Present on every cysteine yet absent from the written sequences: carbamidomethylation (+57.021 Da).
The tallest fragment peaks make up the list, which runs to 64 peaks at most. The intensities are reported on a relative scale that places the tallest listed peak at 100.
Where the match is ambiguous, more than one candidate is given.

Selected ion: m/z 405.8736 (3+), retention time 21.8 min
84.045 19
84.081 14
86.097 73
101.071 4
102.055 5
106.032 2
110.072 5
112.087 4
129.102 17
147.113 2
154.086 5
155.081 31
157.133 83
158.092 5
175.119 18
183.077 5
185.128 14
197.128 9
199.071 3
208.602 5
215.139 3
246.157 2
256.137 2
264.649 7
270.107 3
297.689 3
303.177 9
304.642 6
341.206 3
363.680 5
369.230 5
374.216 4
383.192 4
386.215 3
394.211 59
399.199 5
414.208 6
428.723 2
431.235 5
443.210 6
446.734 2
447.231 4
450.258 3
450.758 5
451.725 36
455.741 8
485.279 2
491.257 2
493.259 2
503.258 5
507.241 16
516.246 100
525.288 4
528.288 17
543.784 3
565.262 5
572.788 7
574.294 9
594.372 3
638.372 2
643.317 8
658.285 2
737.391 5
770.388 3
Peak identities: [(175.119, "y1"), (246.157, "y2"), (374.216, "y3"), (503.258, "y4"), (574.294, "y5"), (394.211, "y7²⁺"), (451.725, "y8²⁺"), (516.246, "y9²⁺"), (572.788, "y10²⁺"), (185.128, "b2"), (158.092, "y1-NH3"), (770.388, "y7-NH3"), (443.210, "y8-NH3²⁺"), (507.241, "y9-H2O²⁺"), (157.133, "a2"), (414.208, "int(GRAE)"), (84.045, "imm(E-H2O)"), (86.097, "imm(L/I)"), (101.071, "imm(Q)"), (102.055, "imm(E)"), (112.087, "imm(R-NH3)")]
Possible sequences:
1. AIEDGRAEQAR	0.99
Elemental formula: C48H82N18O19; Calculated monoisotopic mass: 1214.6004 Da; Share of listed intensity explained: 67%; Cleavages seen: 9 of 10; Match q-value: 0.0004; Protein: Cell division initiation protein (RAM_09100, A0A9R0NTF3); Location: 150-160; Precursor neutral mass: 1214.599 Da; Order not fixed by the main ion series: G5-R6

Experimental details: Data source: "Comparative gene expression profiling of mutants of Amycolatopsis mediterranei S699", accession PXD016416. The sample is from Amycolatopsis mediterranei S699. Sample details: material: cells. Cleavage enzyme: trypsin. The spectra were recorded on Q Exactive.